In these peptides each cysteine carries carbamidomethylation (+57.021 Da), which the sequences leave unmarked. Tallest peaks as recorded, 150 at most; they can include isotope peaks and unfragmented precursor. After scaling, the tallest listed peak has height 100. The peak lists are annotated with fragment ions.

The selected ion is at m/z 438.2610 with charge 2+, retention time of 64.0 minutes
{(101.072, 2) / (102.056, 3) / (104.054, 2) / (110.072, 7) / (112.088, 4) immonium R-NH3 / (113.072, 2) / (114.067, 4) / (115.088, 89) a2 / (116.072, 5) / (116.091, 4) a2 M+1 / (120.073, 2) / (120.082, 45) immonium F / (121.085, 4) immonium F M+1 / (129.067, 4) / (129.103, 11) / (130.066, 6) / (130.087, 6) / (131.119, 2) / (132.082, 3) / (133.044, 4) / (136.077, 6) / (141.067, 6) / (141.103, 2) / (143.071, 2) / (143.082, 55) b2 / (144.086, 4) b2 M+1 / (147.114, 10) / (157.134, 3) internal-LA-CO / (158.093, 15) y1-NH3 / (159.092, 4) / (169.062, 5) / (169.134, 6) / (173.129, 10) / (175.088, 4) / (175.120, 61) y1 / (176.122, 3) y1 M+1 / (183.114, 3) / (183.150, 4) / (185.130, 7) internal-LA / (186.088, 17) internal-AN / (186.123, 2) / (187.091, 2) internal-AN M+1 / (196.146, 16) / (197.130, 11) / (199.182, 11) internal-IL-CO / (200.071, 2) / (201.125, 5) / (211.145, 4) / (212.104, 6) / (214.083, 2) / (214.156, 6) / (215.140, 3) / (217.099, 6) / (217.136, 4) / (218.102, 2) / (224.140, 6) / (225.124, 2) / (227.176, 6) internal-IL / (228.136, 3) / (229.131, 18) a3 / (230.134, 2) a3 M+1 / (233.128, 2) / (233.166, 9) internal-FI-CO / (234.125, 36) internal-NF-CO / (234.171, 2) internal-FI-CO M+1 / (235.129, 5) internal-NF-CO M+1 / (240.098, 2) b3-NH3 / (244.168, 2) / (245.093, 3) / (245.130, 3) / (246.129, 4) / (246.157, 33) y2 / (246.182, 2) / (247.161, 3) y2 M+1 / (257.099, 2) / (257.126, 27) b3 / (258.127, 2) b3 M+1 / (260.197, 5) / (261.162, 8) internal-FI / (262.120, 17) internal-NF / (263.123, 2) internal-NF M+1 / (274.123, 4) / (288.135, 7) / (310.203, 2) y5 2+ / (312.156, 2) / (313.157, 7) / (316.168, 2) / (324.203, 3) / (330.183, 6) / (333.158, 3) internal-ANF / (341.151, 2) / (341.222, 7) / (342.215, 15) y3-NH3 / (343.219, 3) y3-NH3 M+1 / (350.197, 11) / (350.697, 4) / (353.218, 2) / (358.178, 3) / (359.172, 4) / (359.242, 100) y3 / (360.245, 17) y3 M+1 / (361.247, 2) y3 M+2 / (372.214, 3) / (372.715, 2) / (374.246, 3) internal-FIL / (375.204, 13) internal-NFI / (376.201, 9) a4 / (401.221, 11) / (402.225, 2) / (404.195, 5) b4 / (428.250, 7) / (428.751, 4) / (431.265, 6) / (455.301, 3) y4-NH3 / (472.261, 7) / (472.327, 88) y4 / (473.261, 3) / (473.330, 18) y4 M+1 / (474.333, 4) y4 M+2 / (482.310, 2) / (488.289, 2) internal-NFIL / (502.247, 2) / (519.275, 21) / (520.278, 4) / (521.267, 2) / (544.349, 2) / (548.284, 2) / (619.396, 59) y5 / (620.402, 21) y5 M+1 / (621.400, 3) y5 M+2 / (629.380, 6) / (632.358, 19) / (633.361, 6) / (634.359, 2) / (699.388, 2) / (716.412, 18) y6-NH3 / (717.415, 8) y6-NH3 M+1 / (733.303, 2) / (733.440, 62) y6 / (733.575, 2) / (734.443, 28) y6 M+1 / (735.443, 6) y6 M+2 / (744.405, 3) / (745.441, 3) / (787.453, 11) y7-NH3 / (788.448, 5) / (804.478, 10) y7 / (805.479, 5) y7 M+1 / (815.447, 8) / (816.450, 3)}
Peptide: AANFILAR, almost certain, 99%
PTMs: none
Formula: C40H66N12O10
Matched intensity: 71%
Protein match: Cytochrome b-c1 complex subunit 7, mitochondrial (QCR7, Q5ABS1)
Organism: Candida albicans
Precursor neutral mass: 874.507 Da

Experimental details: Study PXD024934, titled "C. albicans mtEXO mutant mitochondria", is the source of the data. The sample was obtained from Candida albicans. Sample conditions: material: isolated mitochondria; extract: FASP trypsin digest. Digestion protease: trypsin. Instrument = LTQ Orbitrap Elite; fragmentation = HCD.